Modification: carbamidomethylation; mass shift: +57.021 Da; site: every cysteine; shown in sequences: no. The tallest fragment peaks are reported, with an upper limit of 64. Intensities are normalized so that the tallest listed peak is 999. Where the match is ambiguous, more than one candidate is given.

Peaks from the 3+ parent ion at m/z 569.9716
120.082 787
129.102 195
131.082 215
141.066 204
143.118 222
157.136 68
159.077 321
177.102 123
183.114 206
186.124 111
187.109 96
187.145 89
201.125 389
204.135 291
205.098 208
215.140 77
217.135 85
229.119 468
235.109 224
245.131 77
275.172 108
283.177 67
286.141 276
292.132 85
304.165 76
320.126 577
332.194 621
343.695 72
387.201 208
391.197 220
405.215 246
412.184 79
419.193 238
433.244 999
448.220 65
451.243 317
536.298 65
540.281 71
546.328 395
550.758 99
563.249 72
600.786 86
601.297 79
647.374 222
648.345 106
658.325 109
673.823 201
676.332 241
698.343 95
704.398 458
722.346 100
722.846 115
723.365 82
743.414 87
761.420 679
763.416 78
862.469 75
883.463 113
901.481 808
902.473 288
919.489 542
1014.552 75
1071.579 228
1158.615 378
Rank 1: IDGFVSGIGTGGTITGAGK, high, 99%
Mods: none
Precursor error: +5.3 ppm
Bonds covered: 13 of 18
Assigned peaks:
y2	204.135
y3	275.172
y4	332.194
y5	433.244
y6	546.328
y7	647.374
y8	704.398
y9	761.420
y10	862.469
y11	919.489
b2	229.119
b3	286.141
b7	676.332
y1-H2O	129.102
y2-H2O	186.124
y2-NH3	187.109
y8-H2O 2+	343.695
y9-H2O	743.414
y11-H2O	901.481
y11-H2O 2+	451.243
y12-H2O	1014.552
y13-H2O	1071.579
y13-H2O 2+	536.298
y14-H2O	1158.615
b6-H2O	601.297
b7-H2O	658.325
a2	201.125
int GT-CO	131.082
int GT-H2O	141.066
int GT	159.077
int GF-CO	177.102
int TI-CO	187.145
int GF	205.098
int TI	215.140
int GFV	304.165
int DGF	320.126
int GFVS	391.197
int DGFV	419.193
imm. F	120.082

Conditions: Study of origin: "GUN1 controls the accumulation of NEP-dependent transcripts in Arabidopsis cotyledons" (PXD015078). The sample under study is from Arabidopsis thaliana. Recorded for this sample: strain: Col-0; genotype: wild type; material: seedlings (cotyledons); treatment: lincomycin; time: 6 days after sowing; extract: soluble protein fraction. The proteins were cleaved with trypsin. Spectrometer: Q Exactive.